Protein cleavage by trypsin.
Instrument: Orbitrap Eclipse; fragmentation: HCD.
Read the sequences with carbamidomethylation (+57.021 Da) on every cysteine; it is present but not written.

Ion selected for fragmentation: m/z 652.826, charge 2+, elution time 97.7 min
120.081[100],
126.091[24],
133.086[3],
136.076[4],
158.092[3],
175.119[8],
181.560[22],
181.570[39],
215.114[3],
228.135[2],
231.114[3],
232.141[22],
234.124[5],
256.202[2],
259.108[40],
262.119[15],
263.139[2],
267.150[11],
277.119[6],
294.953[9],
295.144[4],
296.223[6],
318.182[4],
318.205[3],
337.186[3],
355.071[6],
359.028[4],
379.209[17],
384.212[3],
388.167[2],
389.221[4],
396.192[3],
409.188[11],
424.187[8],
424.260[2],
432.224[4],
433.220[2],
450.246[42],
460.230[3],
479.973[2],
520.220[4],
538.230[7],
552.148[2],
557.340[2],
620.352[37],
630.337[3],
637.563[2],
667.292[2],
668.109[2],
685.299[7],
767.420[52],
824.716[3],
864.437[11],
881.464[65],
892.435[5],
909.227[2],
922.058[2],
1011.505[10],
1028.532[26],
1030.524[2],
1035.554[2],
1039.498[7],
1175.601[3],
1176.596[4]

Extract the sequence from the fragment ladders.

With m/z 652.826 and charge 2+, the precursor has a neutral mass of 1303.637 Da.

y series, C-terminal residue first, counted from water plus a proton (19.018):
y1 175.119: +156.101 = R
y2 232.141: +57.022 = G
y3 379.209: +147.068 = F
y4 450.246: +71.037 = A
y 620.352: +170.106 = tentatively A + V, or G + L/I, order unknown
y 767.420: +147.068 = F
y 881.464: +114.044 = N
y 1028.532: +147.068 = F
y 1175.601: +147.069 = F
Mass difference, last y ion to MH+: 129.04 = maybe E

b ions, from the N-terminus, starting at a proton (1.007):
b2 277.119: +276.112 = tentatively E + F, order unknown
b3 424.187: +147.068 = F
b4 538.230: +114.043 = N
b5 685.299: +147.069 = F

What the steps support is <129.04>FFNF<170.106>AFGR; they leave the rest open.

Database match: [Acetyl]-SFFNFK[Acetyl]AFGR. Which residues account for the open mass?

129.04 Da is [Acetyl]-S, whose residues add up to 129.043.
170.106 Da is K[Acetyl], whose residues add up to 170.106.
Whole peptide: calculated 1303.635 Da, measured 1303.637.

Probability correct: 0.99
Peaks accounted for: immonium F at 120.081, immonium K(ac)-NH3 at 126.091, y1-NH3+ at 158.092, y1+ at 175.119, y2-NH3+ at 215.114, y2+ at 232.141, int(FN-CO) at 234.124, b2-H2O+ at 259.108, int(FN) at 262.119, int(FF-CO) at 267.150, b2+ at 277.119, int(FF) at 295.144, int(FK[Acetyl]) at 318.182, y3+ at 379.209, y6++ at 384.212, int(FK[Acetyl]A) at 389.221, a3+ at 396.192, int(FFN) at 409.188, b3+ at 424.187, int(NFK[Acetyl]) at 432.224, y4-NH3+ at 433.220, y4+ at 450.246, b4-H2O+ at 520.220, b4+ at 538.230, y5+ at 620.352, b5-H2O+ at 667.292, b5+ at 685.299, y6+ at 767.420, y7-NH3+ at 864.437, y7+ at 881.464, y8-NH3+ at 1011.505, y8+ at 1028.532, y9+ at 1175.601, y9+ M+1 at 1176.596